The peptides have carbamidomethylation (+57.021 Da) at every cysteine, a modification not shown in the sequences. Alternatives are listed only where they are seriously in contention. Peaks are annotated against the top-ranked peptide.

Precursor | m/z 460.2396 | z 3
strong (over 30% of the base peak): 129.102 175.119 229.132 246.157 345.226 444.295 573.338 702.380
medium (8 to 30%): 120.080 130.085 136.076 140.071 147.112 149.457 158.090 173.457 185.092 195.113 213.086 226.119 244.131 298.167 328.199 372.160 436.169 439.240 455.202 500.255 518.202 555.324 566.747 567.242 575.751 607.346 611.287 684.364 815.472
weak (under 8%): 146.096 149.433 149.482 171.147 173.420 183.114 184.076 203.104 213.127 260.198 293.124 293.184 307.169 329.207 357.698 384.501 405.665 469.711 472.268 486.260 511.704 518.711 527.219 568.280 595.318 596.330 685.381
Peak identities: y1 = 175.119 | y2 = 246.157 | y3 = 345.226 | y4 = 444.295 | y5 = 573.338 | y6 = 702.380 | y7 = 815.472 | y2-17 = 229.132 | y3-17 = 328.199 | y5-18 = 555.324 | y6-18 = 684.364 | int. DK = 244.131 | int. DKLE = 486.260 | imm. F = 120.080
ID: [Acetyl]-MFDKLEEVVAR - 0.98
Modified residues: acetylation on the N-terminus
Formula: C61H99N15O19S
Calculated mass: 1377.6962 Da
Precursor error: +0.5 ppm
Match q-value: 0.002
Protein: Peptide chain release factor 1 (prfA, Q8R5W0)
Protein's organism: Fusobacterium nucleatum
Order not shown by the fragments: M1-K4

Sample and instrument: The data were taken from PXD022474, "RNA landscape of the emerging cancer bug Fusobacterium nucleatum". The sample is from Fusobacterium nucleatum subsp. nucleatum ATCC 23726. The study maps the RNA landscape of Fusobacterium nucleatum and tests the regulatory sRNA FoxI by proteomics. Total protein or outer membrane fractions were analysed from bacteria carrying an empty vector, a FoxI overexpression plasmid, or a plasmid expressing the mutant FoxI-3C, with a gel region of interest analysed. Cleavage enzyme: trypsin. Fragmentation was carried out by HCD, with Orbitrap Fusion as the instrument.